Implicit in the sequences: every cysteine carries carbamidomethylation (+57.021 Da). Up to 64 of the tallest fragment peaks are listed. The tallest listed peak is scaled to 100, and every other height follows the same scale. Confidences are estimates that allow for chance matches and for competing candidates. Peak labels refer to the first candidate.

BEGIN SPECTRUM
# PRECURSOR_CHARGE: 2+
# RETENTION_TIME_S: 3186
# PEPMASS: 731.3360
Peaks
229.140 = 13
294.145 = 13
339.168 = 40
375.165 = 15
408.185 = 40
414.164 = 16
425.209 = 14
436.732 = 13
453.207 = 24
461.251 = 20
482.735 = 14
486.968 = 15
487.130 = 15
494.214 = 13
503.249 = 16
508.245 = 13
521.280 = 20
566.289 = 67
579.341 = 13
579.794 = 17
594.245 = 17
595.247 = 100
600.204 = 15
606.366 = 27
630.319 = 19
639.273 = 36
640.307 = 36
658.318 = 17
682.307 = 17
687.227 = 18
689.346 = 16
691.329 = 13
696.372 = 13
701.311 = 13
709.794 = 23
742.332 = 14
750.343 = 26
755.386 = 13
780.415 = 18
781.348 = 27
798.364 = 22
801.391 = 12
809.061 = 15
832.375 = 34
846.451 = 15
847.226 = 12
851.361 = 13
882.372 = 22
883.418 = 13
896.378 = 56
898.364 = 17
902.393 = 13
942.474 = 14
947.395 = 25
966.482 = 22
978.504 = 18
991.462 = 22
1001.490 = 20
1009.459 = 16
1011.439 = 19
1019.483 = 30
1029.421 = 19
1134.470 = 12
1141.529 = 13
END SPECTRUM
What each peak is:
m/z 595.247: y5
m/z 781.348: y7
m/z 896.378: y8
m/z 1009.459: y9
m/z 339.168: b3
m/z 453.207: b4
m/z 566.289: b5
m/z 630.319: y6-CH4SO
m/z 832.375: y8-CH4SO
m/z 991.462: y9-H2O
m/z 750.343: b7-H2O
Putative IDs:
  (-17.03)-QNLNIDSVSEM(+15.99)RG (90%)
Share of listed intensity explained: 32% | Backbone bonds with an ion: 5 of 12 | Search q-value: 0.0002 | From protein: NADH-quinone oxidoreductase subunit K (nuoK, P0AFE6) | Precursor neutral mass: 1460.657 Da

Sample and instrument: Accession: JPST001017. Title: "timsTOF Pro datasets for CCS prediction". The material is from Escherichia coli. Conditions of this sample: run type: fraction series; extract: tryptic digest, SCX StageTip fractionation; fraction: SCX fraction 2. Digest: trypsin. The mass spectrometer was timsTOF Pro.